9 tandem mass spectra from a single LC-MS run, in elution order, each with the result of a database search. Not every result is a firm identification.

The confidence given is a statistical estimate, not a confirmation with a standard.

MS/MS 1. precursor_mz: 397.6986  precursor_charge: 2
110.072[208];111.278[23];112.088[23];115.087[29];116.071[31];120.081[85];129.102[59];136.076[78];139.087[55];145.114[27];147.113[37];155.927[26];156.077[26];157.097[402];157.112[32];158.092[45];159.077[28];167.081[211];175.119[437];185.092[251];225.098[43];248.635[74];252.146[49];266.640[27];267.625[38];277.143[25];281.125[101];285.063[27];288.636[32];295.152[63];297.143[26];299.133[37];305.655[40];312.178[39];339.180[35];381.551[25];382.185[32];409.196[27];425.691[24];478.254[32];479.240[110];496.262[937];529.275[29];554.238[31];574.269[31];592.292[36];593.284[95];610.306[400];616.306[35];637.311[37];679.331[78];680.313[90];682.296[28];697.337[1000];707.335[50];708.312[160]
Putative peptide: PSNPSHR
Est. probability: 98%
Interpreted peaks: y_6 697.337 | y_4 496.262 | y_1 175.119 | a_2 157.097 | y_5 610.306 | b_2 185.092 | b_2-H2O 167.081 | immonium H 110.072 | y_4-NH3 479.240 | b_3-H2O 281.125 | y_5-NH3 593.284 | y_6-NH3 680.313 | y_6-H2O 679.331 | y_4²⁺ 248.635 | y_2-NH3 295.152 | y_1-NH3 158.092 | int(SH) 225.098 | y_5²⁺ 305.655 | y_2 312.178 | b_3 299.133 | y_5-H2O 592.292 | y_3-NH3 382.185 | y_4-H2O 478.254 | y_5-NH3²⁺ 297.143 | immonium R-NH3 112.088

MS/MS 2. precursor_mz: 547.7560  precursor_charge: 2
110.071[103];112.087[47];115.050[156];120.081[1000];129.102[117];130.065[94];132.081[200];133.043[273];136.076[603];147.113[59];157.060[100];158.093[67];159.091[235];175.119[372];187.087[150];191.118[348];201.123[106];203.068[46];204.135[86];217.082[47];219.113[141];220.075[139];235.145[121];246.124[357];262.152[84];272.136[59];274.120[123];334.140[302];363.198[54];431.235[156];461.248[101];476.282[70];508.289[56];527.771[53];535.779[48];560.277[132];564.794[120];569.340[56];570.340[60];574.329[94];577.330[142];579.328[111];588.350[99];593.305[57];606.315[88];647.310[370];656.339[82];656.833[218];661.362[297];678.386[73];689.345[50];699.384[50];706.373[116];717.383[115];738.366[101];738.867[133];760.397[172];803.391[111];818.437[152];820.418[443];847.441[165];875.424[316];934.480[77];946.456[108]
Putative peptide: C(+57.02)SWSLSQAR
Est. probability: 95%
Interpreted peaks: y_1 175.119 | y_6 661.362 | a_1 133.043 | immonium W 159.091 | y_7 847.441 | a_2 220.075 | y_4 461.248 | y_5 574.329 | y_8 934.480 | y_1-NH3 158.093 | immonium R-NH3 112.087

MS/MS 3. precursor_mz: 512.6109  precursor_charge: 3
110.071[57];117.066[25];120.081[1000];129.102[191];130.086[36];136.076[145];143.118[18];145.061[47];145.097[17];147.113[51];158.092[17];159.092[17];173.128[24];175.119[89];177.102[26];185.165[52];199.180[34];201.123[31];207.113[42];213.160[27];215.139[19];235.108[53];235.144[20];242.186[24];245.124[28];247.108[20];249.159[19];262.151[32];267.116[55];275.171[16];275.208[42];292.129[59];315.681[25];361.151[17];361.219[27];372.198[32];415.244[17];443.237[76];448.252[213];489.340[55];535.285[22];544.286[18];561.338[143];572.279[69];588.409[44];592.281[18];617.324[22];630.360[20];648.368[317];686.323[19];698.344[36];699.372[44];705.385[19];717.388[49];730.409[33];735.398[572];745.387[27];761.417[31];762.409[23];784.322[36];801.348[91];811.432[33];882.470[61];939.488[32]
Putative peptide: (+43.01)-RTAAENDFVTLKK
Est. probability: 75%
Interpreted peaks: immonium F 120.081 | y_1-H2O 129.102 | b_7 801.348 | b_4 443.237 | b_5 572.279 | y_4 489.340 | y_1 147.113 | y_5 588.409 | y_2 275.208 | y_1-NH3 130.086 | b_7-NH3 784.322 | b_3 372.198 | b_6 686.323 | a_5 544.286 | a_4 415.244

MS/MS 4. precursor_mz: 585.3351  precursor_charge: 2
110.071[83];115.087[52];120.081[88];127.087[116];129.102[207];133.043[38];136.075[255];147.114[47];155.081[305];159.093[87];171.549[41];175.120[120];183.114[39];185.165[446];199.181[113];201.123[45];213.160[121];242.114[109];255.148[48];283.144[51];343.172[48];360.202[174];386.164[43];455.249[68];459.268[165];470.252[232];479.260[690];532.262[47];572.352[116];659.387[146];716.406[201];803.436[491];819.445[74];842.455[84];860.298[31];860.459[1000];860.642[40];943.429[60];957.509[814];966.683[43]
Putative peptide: VLPGSGSLVGQR
Est. probability: 99%
Interpreted peaks: y_9 860.459 | y_10 957.509 | y_10²⁺ 479.260 | y_8 803.436 | a_2 185.165 | int(PG) 155.081 | y_10-H2O²⁺ 470.252 | y_7 716.406 | y_3 360.202 | y_4 459.268 | y_6 659.387 | b_2 213.160 | y_1 175.120 | y_5 572.352 | int(PG-CO) 127.087 | int(PGS) 242.114 | y_9-H2O 842.455 | y_3-NH3 343.172 | int(SL) 201.123 | int(PGSGS) 386.164 | int(SL-H2O) 183.114

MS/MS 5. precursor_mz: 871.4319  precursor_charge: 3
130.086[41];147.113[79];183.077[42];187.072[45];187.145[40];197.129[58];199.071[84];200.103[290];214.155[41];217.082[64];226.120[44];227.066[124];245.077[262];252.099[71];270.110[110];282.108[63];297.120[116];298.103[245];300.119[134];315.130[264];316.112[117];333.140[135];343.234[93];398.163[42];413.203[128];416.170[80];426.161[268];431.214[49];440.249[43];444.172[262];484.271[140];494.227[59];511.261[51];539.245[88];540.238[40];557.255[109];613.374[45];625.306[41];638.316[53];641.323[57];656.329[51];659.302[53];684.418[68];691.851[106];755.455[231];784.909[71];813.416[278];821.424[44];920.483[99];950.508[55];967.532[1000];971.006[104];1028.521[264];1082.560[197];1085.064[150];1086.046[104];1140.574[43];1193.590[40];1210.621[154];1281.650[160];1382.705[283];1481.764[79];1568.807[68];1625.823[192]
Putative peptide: EDAQIN(+0.98)TTIGSVTAQDPDAARNPVK
Est. probability: 90%
Interpreted peaks: y_9 967.532 | int(AQ) 200.103 | y_13 1382.705 | y_16²⁺ 813.416 | b_4-H2O 426.161 | int(DAQ) 315.130 | y_20²⁺ 1028.521 | b_2 245.077 | b_4 444.172 | b_3-H2O 298.103 | y_7 755.455 | y_10 1082.560 | y_16 1625.823 | y_12 1281.650 | y_11 1210.621 | y_21²⁺ 1085.064 | y_9²⁺ 484.271 | b_2-H2O 227.066 | b_3 316.112 | b_5 557.255 | y_13²⁺ 691.851 | y_19²⁺ 971.006 | y_18²⁺ 920.483 | y_3 343.234 | b_5-H2O 539.245 | y_1 147.113 | y_14 1481.764 | y_15²⁺ 784.909 | y_15 1568.807 | y_6 684.418 | a_2 217.082 | int(PV) 197.129 | y_12²⁺ 641.323 | y_9-NH3 950.508 | int(PDAAR) 511.261 | int(IN(+0.98)TT) 431.214 | y_5 613.374 | int(DA) 187.072 | y_4-NH3 440.249 | y_22-NH3²⁺ 1140.574 | y_1-NH3 130.086 | int(PDAARN) 625.306 | b_5-NH3 540.238 | y_11-NH3 1193.590

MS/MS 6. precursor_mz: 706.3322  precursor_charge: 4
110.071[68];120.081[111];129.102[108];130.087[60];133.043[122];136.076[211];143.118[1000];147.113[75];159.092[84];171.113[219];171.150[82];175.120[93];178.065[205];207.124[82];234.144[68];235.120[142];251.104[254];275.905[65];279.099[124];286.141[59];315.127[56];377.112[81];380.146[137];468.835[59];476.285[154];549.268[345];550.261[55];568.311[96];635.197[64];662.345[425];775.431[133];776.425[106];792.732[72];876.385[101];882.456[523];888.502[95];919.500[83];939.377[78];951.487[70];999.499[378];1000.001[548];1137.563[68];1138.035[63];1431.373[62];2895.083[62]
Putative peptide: AVN(+0.98)YTC(+57.02)DPHPDRGTSFDLIGESTIR
Est. probability: 90%
Interpreted peaks: a_2 143.118 | y_18²⁺ 13C 1000.001 | y_16²⁺ 882.456 | y_6 662.345 | y_18²⁺ 999.499 | int(N(+0.98)Y-CO) 251.104 | b_2 171.113 | immonium Y 136.076 | y_4 476.285 | int(PH) 235.120 | int(N(+0.98)YT) 380.146 | y_7 775.431 | int(N(+0.98)Y) 279.099 | immonium C(cam) 133.043 | immonium F 120.081 | y_14²⁺ 776.425 | y_8 888.502 | y_1 175.120 | int(PH-CO) 207.124 | int(TC(+57.02)D) 377.112 | immonium H 110.071 | b_3 286.141 | b_5 550.261

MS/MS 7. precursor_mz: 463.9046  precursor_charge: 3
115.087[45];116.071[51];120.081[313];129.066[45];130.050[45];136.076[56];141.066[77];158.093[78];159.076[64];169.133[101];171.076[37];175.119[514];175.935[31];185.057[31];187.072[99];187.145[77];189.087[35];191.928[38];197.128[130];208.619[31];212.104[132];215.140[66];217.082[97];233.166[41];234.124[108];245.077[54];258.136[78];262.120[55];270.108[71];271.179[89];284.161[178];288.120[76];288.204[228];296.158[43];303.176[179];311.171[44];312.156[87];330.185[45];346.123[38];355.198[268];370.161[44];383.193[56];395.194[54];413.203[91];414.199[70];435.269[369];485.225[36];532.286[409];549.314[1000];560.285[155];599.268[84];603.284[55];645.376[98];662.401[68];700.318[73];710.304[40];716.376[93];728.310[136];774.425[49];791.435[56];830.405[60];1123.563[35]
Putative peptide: ADTLTD(-18.01)EINFLR
Est. probability: 45%
Alternatives: ADTLT(-18.01)DEINFLR (35%); ADTLTDE(-18.01)INFLR (5%)
Positional isomers that this scan does not fully resolve.
Interpreted peaks, assuming the first: y_4 549.314 | y_1 175.119 | y_4-NH3 532.286 | y_3 435.269 | immonium F 120.081 | y_2 288.204 | b_7 728.310 | int(TL-H2O) 197.128 | int(NF-CO) 234.124 | b_2 187.072 | y_5-NH3 645.376 | int(DT) 217.082 | int(TLTD(-18.01)) 413.203 | y_2-NH3 271.179 | int(LTD(-18.01)) 312.156 | b_6 599.268 | y_1-NH3 158.093 | int(TL-CO) 187.145 | b_3 288.120 | a_7 700.318 | b_3-H2O 270.108 | y_5 662.401 | int(TL) 215.140 | a_2 159.076 | b_4-H2O 383.193 | y_6 791.435 | int(NF) 262.120 | y_6-NH3 774.425 | b_7-H2O 710.304 | int(DT-CO) 189.087

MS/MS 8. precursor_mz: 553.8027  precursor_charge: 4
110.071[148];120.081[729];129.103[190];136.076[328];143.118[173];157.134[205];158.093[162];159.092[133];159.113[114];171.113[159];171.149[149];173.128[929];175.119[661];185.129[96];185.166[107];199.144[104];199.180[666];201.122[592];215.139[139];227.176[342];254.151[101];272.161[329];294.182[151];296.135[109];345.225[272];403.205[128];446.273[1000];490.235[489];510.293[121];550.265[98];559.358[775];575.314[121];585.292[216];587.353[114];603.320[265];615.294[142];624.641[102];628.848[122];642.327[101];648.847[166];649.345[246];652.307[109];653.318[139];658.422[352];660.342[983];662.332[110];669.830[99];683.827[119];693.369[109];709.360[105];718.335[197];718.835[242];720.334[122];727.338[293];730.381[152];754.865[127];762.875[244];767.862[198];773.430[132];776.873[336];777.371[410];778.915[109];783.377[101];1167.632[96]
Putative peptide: SLALGTFAHTPALASLGLSNNR picked at isotope +1
Est. probability: 90%
Interpreted peaks: y_6 660.342 | a_2 173.128 | immonium F 120.081 | y_1 175.119 | b_2 201.122 | y_4 490.235 | b_3 272.161 | y_5 603.320 | y_13-NH3²⁺ 13C 649.345 | y_13-NH3²⁺ 648.847 | y_1-NH3 158.093 | immonium H 110.071 | y_7 773.430 | y_3 403.205 | b_12-H2O²⁺ 575.314 | y_6-H2O 642.327 | b_3-H2O 254.151 | b_12 1167.632

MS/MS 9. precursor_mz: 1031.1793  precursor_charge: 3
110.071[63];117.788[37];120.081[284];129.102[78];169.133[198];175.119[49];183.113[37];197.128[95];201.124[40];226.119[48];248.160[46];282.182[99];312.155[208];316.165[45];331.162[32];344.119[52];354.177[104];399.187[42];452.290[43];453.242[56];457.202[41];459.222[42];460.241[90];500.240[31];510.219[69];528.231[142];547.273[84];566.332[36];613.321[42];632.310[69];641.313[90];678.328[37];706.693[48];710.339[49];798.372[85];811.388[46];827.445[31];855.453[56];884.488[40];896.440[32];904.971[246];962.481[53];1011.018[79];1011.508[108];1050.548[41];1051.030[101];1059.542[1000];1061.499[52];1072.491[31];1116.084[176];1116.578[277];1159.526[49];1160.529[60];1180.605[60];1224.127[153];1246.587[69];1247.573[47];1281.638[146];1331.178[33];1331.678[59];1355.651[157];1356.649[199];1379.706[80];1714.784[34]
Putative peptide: VSFPVDSELPPN(+0.98)VSVFIPPRDSFSGSGTR
Est. probability: 98%
Interpreted peaks: y_20²⁺ 1059.542 | immonium F 120.081 | y_21²⁺ 13C 1116.578 | y_17²⁺ 904.971 | int(PVD) 312.155 | int(PV-CO) 169.133 | y_21²⁺ 1116.084 | y_23²⁺ 1224.127 | y_24²⁺ 1281.638 | int(PVDSE) 528.231 | y_20-NH3²⁺ 1051.030 | int(PV) 197.128 | y_8 798.372 | y_26²⁺ 1379.706 | y_19²⁺ 1011.018 | y_12²⁺ 632.310 | y_12-NH3 1246.587 | y_22²⁺ 1180.605 | y_25²⁺ 13C 1331.678 | y_16²⁺ 855.453 | y_18²⁺ 962.481 | y_1 175.119 | b_3-H2O 316.165 | int(PVDS) 399.187 | y_5-H2O 459.222 | y_9²⁺ 457.202 | y_20-H2O²⁺ 1050.548 | y_25²⁺ 1331.178 | y_17-NH3²⁺ 896.440

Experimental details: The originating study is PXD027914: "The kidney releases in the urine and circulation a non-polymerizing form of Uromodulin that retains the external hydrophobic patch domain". The sample was taken from Homo sapiens. The sample was digested using trypsin. Fragmentation | HCD.